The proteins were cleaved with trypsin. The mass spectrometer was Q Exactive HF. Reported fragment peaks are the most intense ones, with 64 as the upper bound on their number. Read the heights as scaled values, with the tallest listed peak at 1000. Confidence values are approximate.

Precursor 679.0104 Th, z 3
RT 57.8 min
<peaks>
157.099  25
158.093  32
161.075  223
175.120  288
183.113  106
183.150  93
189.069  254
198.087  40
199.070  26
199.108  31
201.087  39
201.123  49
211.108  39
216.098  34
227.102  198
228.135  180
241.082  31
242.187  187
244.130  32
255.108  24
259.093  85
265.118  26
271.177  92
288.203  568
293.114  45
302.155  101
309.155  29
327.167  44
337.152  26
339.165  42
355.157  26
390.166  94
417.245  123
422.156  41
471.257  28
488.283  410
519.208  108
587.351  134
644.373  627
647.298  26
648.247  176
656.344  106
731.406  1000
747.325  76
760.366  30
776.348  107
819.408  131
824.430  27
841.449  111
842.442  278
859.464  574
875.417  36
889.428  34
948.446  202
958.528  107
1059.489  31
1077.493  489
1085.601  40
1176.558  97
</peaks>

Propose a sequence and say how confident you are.
GMLKPEYEEVQSGVAEIR, very high, 99%

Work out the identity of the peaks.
{"157.099": "internal-GV", "158.093": "y1-NH3", "161.075": "a2", "175.120": "y1", "189.069": "b2", "198.087": "internal-QS-H2O", "199.108": "internal-PE-CO", "201.087": "internal-AE", "216.098": "internal-QS", "227.102": "internal-PE", "228.135": "internal-VQ", "241.082": "internal-EE-H2O", "242.187": "internal-LK", "244.130": "internal-SGV", "259.093": "internal-EE", "265.118": "internal-EY-CO", "271.177": "y2-NH3", "288.203": "y2", "293.114": "internal-EY", "302.155": "b3", "390.166": "internal-PEY", "417.245": "y3", "422.156": "internal-EYE", "471.257": "y4-NH3", "488.283": "y4", "519.208": "internal-PEYE", "587.351": "y5", "644.373": "y6", "648.247": "internal-PEYEE", "656.344": "b6", "731.406": "y7", "747.325": "internal-PEYEEV", "819.408": "b7", "841.449": "y8-H2O", "842.442": "y8-NH3", "859.464": "y8", "948.446": "b8", "958.528": "y9", "1059.489": "b9-H2O", "1077.493": "b9", "1176.558": "b10"}